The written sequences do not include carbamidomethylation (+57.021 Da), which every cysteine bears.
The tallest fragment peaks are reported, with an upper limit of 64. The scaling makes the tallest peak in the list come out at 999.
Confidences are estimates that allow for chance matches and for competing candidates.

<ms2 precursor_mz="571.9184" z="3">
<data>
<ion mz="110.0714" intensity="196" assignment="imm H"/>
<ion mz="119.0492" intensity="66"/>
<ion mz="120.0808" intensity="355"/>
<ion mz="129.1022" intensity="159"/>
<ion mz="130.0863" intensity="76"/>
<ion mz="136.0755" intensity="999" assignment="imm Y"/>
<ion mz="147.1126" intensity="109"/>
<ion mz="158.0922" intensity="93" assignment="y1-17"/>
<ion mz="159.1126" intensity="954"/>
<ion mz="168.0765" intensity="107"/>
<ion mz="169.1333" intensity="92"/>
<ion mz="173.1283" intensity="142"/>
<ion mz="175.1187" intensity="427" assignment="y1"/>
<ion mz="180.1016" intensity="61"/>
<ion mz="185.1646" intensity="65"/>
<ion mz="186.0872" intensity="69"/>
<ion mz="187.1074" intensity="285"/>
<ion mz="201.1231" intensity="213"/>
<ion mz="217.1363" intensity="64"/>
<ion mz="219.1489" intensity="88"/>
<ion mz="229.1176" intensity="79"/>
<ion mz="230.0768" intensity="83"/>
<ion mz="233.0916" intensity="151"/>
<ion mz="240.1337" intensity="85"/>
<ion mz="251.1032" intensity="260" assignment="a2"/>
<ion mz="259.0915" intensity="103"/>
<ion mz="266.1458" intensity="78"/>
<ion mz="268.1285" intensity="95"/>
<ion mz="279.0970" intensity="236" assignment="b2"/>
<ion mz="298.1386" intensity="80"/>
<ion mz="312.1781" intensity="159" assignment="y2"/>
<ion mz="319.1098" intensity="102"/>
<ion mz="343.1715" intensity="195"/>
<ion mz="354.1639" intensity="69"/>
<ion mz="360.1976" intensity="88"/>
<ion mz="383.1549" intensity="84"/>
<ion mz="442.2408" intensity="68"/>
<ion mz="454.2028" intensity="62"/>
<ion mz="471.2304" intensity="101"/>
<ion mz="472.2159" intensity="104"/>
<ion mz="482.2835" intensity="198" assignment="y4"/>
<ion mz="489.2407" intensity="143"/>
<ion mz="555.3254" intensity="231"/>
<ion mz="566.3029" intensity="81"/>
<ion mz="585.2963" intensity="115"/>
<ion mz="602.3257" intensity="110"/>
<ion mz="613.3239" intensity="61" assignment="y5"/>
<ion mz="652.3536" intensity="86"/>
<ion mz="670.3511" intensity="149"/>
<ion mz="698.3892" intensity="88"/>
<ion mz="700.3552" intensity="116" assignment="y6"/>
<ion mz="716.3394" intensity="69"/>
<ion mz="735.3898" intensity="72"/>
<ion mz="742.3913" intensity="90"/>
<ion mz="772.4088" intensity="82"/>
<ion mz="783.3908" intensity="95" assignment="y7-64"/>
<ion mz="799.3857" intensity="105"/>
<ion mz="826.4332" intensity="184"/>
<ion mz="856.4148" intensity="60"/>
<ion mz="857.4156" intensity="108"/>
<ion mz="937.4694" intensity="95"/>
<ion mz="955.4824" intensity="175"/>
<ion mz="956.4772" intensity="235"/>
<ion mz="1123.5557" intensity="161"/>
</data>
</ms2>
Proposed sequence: YDLM[+15.9949]NDVM[+15.9949]SMGIHR
Probability correct: 0.90
Modified residues: oxidation on M4 and oxidation on M8
Share of listed intensity explained: 29%
Bond coverage: 6 of 13
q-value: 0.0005
Precursor neutral mass: 1712.733 Da
Order not fixed by the main ion series: Y1-D2, L3-M8, G11-I12

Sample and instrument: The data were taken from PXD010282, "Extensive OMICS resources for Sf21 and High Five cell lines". Species in the dataset: Spodoptera frugiperda and Trichoplusia ni. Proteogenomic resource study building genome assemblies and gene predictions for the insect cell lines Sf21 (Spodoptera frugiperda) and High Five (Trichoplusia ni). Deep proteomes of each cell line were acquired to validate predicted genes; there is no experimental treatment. Sample conditions: strain: Sf21; material: cells; extract: tryptic peptides, high pH reversed-phase prefractionated; method: MaxQuant Andromeda peak list, HCD FTMS. Digestion: trypsin. Fragment peaks have been charge-reduced to 1+ wherever their charge could be determined.